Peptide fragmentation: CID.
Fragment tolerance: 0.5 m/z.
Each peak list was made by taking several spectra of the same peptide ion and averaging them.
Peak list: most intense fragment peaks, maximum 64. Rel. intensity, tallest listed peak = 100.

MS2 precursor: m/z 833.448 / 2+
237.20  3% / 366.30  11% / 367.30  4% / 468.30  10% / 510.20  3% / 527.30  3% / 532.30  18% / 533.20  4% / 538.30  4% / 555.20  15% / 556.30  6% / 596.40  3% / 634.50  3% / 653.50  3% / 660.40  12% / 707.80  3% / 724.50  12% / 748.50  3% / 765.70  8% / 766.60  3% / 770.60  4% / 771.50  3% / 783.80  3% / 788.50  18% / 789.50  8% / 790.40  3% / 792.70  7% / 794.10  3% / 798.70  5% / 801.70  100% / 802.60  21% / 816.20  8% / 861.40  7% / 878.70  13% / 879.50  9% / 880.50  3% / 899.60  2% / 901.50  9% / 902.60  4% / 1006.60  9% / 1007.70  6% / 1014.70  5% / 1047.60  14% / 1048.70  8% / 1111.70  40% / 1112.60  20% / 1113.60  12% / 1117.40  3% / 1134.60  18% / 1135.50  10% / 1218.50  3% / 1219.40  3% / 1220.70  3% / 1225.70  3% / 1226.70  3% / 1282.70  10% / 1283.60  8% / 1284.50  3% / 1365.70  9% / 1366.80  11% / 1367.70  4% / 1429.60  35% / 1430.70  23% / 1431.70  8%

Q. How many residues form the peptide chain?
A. 14 residues long.

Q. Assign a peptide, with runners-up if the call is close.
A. HVFGNPLIQQPLM(+15.99)R (firm)

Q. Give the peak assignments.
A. 532.30 = y4; 660.40 = y5; 788.50 = y6; 901.50 = y7; 1014.70 = y8; 1111.70 = y9; 1225.70 = y10; 1282.70 = y11; 1429.60 = y12; 237.20 = b2; 555.20 = b5; 1006.60 = b9; 1134.60 = b10; 366.30 = b3-H2O; 538.30 = b5-NH3; 748.50 = b7-NH3; 861.40 = b8-NH3; 527.30 = a5; 367.30 = b3-H2O isotope; 533.20 = y4 isotope; 789.50 = y6 isotope; 902.60 = y7 isotope; 1007.70 = b9 isotope; 1112.60 = y9 isotope; 1135.50 = b10 isotope; 1226.70 = y10 isotope; 1283.60 = y11 isotope; 1430.70 = y12 isotope

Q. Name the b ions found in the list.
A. b2, b5, b9 and b10.